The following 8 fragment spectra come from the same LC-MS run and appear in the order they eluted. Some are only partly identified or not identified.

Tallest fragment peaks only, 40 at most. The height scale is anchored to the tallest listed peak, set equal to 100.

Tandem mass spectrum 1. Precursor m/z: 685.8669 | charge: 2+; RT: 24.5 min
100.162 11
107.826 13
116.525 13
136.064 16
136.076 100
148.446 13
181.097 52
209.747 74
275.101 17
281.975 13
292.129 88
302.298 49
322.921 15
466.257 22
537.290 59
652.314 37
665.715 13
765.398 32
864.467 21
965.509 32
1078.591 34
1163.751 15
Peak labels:
imm. Y	136.076
b_2-NH3	275.101
b_2	292.129
y_4	466.257
y_5	537.290
y_6	652.314
y_7	765.398
y_8	864.467
y_9	965.509
y_10	1078.591
Potential peptides: {"YQITVIDAPGHR via the M+1 peak": 0.99}
Elemental formula: C61H96N18O18
Intensity explained: 60%
Bonds covered: 7 of 11
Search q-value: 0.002
Neutral mass: 1369.719 Da (M+1 peak)

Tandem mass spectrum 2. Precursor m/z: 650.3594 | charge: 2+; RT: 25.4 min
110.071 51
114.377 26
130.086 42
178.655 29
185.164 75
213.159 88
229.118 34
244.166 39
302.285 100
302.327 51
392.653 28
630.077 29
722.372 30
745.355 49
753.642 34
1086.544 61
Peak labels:
a_2	185.164
b_2	213.159
y_6	745.355
y_9	1086.544
Potential peptides: {"VLVELAQQQDR via the M+1 peak": 0.40}
Neutral mass: 1298.704 Da (M+1 peak)

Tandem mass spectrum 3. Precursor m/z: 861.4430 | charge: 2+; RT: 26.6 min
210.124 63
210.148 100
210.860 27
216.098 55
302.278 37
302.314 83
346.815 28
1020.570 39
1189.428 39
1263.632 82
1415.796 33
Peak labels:
b_2	216.098
y_10	1020.570
y_13	1263.632
Potential peptides: {"TNEIAGDGTTTATVLTR via the M+1 peak": 0.60}
Neutral mass: 1720.871 Da (M+1 peak)

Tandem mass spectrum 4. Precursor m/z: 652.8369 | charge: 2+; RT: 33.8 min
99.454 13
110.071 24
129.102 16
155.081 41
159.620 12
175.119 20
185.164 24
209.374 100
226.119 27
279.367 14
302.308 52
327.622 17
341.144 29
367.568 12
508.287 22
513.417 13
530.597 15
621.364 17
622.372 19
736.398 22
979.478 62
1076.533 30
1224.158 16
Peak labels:
y_1	175.119
int. PGA	226.119
int. PGAD	341.144
y_4	508.287
y_5	621.364
y_5 isotope	622.372
y_6	736.398
y_9	979.478
y_10	1076.533
Potential peptides: {"GGLPGADDLYVAR via the M+1 peak": 0.99}
Elemental formula: C57H90N16O19
Intensity explained: 40%
Bonds covered: 6 of 12
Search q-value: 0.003
Neutral mass: 1303.659 Da (M+1 peak)

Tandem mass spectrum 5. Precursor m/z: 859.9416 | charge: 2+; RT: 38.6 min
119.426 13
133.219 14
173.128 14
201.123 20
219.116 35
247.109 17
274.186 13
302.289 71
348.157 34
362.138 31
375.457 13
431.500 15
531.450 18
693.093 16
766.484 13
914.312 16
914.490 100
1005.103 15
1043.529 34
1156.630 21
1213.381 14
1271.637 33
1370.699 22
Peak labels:
a_2	173.128
b_2	201.123
int. VM[Oxidation]-CO	219.116
int. VM[Oxidation]	247.109
y_2	274.186
b_3	348.157
int. M[Oxidation]VD	362.138
y_8	914.490
y_9	1043.529
y_10	1156.630
y_11	1271.637
y_12	1370.699
Potential peptides: {"TVM[Oxidation]VDLEPTVVDEVR via the M+1 peak": 0.75, "TVM[Oxidation]VDLEPSVIDEVR via the M+1 peak": 0.20}
Neutral mass: 1717.869 Da (M+1 peak)

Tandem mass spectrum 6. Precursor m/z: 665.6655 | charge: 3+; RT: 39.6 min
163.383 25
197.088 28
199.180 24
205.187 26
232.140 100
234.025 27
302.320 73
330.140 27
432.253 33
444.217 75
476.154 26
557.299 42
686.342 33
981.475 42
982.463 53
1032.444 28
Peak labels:
y_2	232.140
y_3-NH3	330.140
y_4	444.217
y_5	557.299
y_6	686.342
Potential peptides: {"LGNETTTLVESYELPDGR via the M+1 peak": 0.60}
Neutral mass: 1993.975 Da (M+1 peak)

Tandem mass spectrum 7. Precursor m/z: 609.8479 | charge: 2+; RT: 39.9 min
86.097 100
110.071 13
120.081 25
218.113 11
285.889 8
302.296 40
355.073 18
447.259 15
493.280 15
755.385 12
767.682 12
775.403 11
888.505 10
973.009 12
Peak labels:
imm. L/I	86.097
imm. H	110.071
y_2	218.113
b_4	493.280
b_7	775.403
b_8	888.505
Potential peptides: {"HEILPANLLQA": 0.75}
Neutral mass: 1217.681 Da

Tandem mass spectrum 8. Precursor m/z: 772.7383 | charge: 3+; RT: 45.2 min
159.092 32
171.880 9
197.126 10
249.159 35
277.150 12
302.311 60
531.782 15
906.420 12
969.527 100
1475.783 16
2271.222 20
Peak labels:
imm. W	159.092
a_2	249.159
b_2	277.150
b_7	906.420
y_9	969.527
Potential peptides: {"YLWDTLNGGQVVPGYGHAVLR via the M+1 peak": 0.60}
Neutral mass: 2315.193 Da (M+1 peak)

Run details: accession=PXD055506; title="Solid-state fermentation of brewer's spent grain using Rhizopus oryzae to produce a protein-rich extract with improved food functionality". The study covers Hordeum vulgare and Rhizopus arrhizus. Conditions of this sample: treatment: solid-state fermentation with Rhizopus oryzae; material: brewer's spent grain. Protease used: trypsin. Fragmentation by HCD; spectra measured on Q Exactive HF.